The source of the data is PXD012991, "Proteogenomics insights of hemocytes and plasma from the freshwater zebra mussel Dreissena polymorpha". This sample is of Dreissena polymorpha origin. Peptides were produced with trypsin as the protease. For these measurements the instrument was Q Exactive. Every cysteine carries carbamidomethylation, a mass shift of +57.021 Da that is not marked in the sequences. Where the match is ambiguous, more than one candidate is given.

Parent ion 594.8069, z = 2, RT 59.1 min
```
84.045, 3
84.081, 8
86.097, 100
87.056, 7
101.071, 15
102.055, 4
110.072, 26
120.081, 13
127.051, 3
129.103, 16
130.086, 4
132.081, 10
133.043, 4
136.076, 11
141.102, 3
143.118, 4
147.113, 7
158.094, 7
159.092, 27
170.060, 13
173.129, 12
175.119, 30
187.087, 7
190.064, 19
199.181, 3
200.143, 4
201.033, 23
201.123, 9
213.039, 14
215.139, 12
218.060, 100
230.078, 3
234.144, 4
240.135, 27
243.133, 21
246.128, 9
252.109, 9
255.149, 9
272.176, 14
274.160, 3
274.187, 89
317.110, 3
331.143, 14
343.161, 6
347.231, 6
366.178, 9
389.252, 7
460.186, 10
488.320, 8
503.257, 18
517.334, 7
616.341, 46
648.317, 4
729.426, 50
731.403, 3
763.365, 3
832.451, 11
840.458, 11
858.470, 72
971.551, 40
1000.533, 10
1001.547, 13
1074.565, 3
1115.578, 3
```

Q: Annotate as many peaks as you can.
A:
84.045 imm E-18
86.097 imm L/I
87.056 imm N
102.055 imm E
133.043 imm C(cam)
158.094 y1-17
175.119 y1
190.064 a2
215.139 internal-IE-28
218.060 b2
230.078 internal-ND
243.133 internal-IE
274.187 y2
331.143 b3
343.161 internal-LND
460.186 b4
503.257 y4
616.341 y5
729.426 y6
840.458 y7-18
858.470 y7
971.551 y8

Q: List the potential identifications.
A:
  GCIEILNDVR (99%)
Looks chimeric with: WIDLHNPATNEVITR [z=3] - y3 389.252, y4 488.320, y6 731.403, y7 832.451